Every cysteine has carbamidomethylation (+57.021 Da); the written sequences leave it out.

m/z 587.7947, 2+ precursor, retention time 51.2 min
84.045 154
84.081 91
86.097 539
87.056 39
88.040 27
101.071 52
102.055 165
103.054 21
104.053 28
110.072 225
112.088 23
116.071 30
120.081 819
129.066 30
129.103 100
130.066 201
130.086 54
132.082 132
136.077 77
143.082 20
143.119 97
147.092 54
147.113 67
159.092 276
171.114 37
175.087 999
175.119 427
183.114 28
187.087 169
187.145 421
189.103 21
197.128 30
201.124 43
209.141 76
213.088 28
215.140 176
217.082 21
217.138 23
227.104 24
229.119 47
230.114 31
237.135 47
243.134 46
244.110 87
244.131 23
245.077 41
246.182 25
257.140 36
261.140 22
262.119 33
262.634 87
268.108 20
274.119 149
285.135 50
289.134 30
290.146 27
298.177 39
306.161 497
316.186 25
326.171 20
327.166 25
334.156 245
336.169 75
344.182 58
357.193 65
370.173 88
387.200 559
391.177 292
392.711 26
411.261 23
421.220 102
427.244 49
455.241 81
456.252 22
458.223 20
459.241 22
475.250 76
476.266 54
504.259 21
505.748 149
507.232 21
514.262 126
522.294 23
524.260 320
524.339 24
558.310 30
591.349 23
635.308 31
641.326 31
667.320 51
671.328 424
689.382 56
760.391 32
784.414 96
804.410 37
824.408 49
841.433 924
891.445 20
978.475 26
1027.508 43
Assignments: imm. L/I = 86.097; imm. D = 88.040; imm. H = 110.072; imm. R-NH3 = 112.088; imm. F = 120.081; GL-CO internal = 143.119; imm. W = 159.092; GL internal = 171.114; y(1) = 175.119; PD internal = 213.088; WG internal = 244.110; FH-CO internal = 257.140; y(4)^2+ = 262.634; FH internal = 285.135; y(2) = 290.146; a(2) = 306.161; y(5)-H2O^2+ = 327.166; b(2) = 334.156; y(5)^2+ = 336.169; WGL internal = 357.193; y(3)-NH3 = 370.173; y(3) = 387.200; b(3) = 391.177; y(6)^2+ = 392.711; y(7)^2+ = 421.220; GLFH internal = 455.241; a(4) = 476.266; b(4) = 504.259; y(8)-NH3^2+ = 505.748; y(4)-NH3 = 507.232; y(8)^2+ = 514.262; y(4) = 524.260; y(5) = 671.328; y(6) = 784.414; y(7)-NH3 = 824.408; y(7) = 841.433; y(8) = 1027.508
Best match: FWGLFHPDR
Confidence in the match: 0.99
Could also be: none
Mods: none
Chemical formula: C58H75N15O12
Monoisotopic mass: 1173.5720 Da
Mass error: +2.5 ppm
Explained intensity: 61%
Order taken from the database: none

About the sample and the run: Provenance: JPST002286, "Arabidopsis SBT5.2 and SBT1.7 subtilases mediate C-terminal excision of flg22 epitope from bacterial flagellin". Apoplastic fluid or o-chlorophenol-extracted culture medium proteins (or gel pieces) reduced with TCEP, alkylated, Lys-C/trypsin digested, C18 desalted; flagellin digests extracted without trypsin. Nano-LC C18, Q Exactive DDA, HCD top10. For digestion, trypsin was used. Instrument: Q Exactive; fragmentation: HCD.